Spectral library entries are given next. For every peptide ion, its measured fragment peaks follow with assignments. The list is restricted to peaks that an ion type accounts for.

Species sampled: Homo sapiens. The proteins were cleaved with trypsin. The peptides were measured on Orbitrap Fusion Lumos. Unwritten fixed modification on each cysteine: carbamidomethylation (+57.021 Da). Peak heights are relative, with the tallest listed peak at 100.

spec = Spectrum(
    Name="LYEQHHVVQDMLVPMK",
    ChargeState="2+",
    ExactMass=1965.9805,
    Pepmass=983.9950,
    peaks=[(375.21,100,"y3"),(625.30,42,"b10^2+"),(1592.79,36,"b13"),(1493.72,36,"b12"),(907.44,25,"b7"),(808.37,18,"b6"),(1380.64,17,"b11"),(201.10,17,"internal PM-CO"),(690.82,17,"b11^2+"),(229.10,16,"internal PM"),(1249.60,15,"b10"),(278.15,15,"y2"),(1006.51,14,"b8"),(747.36,11,"b12^2+"),(474.28,9,"y4"),(1296.68,9,"y11"),(1060.55,7,"y9"),(717.38,6,"y12^2+"),(1465.73,6,"a12"),(780.38,6,"a6"),(1159.63,6,"y10")]
)
Confidence: 99%

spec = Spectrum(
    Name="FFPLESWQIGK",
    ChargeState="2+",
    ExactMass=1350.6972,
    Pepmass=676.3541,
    peaks=[(120.08,100,"immonium F"),(267.15,90,"a2"),(1057.57,89,"y9"),(847.43,83,"y7"),(529.29,78,"y9^2+"),(183.15,72,"internal PL-CO"),(960.51,50,"y8"),(211.14,38,"internal PL"),(718.39,35,"y6"),(204.13,27,"y2"),(741.36,24,"internal PLESWQ"),(340.19,19,"internal PLE"),(317.22,18,"y3"),(295.14,17,"b2"),(445.28,15,"y4"),(631.35,12,"y5"),(147.11,10,"y1"),(402.18,9,"internal SWQ"),(129.10,9,"y1-H2O"),(829.42,9,"y7-H2O"),(427.22,8,"internal PLES"),(531.22,7,"internal ESWQ"),(520.28,6,"y9-H2O^2+"),(602.82,6,"y10^2+")]
)
Confidence: 99%

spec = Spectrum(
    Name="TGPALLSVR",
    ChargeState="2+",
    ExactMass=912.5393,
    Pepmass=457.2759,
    peaks=[(587.39,100,"y5"),(474.30,92,"y4"),(175.12,91,"y1"),(658.42,86,"y6"),(378.24,71,"y7^2+"),(755.47,38,"y7"),(361.22,32,"y3"),(282.18,16,"internal PAL"),(226.12,16,"internal GPA")]
)
Confidence: 99%